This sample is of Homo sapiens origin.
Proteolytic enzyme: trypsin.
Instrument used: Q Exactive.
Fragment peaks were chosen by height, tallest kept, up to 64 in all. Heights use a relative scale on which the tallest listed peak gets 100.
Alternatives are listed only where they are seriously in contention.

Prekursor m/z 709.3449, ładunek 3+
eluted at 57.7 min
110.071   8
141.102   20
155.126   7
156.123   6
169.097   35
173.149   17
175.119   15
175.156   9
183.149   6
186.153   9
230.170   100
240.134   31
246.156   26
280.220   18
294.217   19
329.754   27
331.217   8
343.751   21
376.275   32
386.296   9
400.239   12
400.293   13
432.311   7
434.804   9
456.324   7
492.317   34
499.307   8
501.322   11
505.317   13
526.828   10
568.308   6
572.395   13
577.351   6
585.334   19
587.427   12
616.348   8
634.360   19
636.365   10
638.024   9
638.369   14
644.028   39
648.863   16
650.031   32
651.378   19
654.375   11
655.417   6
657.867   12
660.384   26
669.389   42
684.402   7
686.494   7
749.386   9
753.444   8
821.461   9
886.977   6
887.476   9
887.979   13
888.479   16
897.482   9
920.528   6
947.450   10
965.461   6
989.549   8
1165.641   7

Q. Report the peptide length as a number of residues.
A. A total of 11 residues.

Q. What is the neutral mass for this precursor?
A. Multiplying (m/z − 1.00728) by 3 gives a neutral mass of 2125.013 Da.

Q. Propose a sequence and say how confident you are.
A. [TMT6plex]-K[TMT6plex]VLS[Phospho]DS[Phospho]EDEEK[TMT6plex]
Confidence: near certain

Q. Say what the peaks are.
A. y1 376.275 | y2 505.317 | y3 634.360 | y4 749.386 | b1 587.427 | b1++ 294.217 | b2 686.494 | b2++ 343.751 | b3++ 400.293 | y3-H2O 616.348 | y6-H3PO4 947.450 | b4-H3PO4++ 434.804 | b5-H3PO4++ 492.317 | tag ion 230.170

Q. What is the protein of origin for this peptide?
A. PH-interacting protein (PHIP, Q8WWQ0), residues 1278 to 1288.